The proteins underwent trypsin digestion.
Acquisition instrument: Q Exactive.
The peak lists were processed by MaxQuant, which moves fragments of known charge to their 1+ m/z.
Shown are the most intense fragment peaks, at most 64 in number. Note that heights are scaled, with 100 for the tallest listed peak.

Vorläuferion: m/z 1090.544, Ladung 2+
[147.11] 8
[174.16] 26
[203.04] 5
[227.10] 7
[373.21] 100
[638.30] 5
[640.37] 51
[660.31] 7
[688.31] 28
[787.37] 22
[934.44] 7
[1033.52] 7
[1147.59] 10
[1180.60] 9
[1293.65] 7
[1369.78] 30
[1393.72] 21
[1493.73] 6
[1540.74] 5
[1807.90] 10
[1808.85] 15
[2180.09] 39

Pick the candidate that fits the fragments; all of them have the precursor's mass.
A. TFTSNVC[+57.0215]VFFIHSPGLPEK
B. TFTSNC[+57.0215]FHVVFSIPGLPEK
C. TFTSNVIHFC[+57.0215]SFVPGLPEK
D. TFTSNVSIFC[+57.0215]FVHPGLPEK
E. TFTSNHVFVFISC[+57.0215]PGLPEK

E fits best. The number of matched b and y ions is 5 for A, 5 for B, 5 for C, 5 for D and 13 for E.

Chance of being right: 0.99
What each peak is:
147.11	y1
227.10	internal-PE
373.21	y3
640.37	y6
688.31	b6
787.37	b7
934.44	b8
1033.52	b9
1147.59	y10
1180.60	b10
1293.65	b11
1393.72	y12
1540.74	b13
1807.90	b16
2180.09	prec